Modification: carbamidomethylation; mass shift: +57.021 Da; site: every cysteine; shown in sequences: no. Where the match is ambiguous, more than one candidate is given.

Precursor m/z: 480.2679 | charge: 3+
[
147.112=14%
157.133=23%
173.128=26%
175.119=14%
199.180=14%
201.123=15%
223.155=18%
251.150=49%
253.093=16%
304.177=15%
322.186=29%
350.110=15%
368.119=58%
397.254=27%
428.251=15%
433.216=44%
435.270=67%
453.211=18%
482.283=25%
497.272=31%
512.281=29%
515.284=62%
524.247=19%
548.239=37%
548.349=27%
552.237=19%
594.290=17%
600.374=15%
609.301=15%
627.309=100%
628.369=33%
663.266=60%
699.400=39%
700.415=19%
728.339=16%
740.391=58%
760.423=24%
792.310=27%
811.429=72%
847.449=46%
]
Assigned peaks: 147.112 (y1) | 368.119 (int. DDH) | 397.254 (y3) | 428.251 (b4) | 497.272 (b5-H2O) | 512.281 (y4) | 515.284 (b5) | 600.374 (a6) | 609.301 (y5-H2O) | 627.309 (y5) | 628.369 (b6) | 699.400 (b7) | 740.391 (y6) | 811.429 (y7)
Sequence: KLGESIAIDDHIK
Reliability: 0.99
Calculated monoisotopic mass: 1437.7827 Da; Cleavages seen: 8 of 12; Source protein: Translational regulator CsrA (csrA, A0A1Z3NBQ1); Location: 7-19; Taxon: Bdellovibrio bacteriovorus; Precursor neutral mass: 1437.782 Da; Order not fixed by the main ion series: K1-E4, H11-I12

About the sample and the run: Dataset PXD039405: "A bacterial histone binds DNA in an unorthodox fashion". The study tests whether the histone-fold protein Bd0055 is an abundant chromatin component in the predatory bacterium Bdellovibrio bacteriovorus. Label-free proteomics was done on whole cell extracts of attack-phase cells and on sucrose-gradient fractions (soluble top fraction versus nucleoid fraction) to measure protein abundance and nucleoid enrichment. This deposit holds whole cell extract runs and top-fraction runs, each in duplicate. Sample details: organism: Bdellovibrio bacteriovorus; material: cells; extract: whole cell extract; method: Q Exactive, HCD, 120 min gradient. The proteins were cleaved with trypsin. Fragmentation = HCD.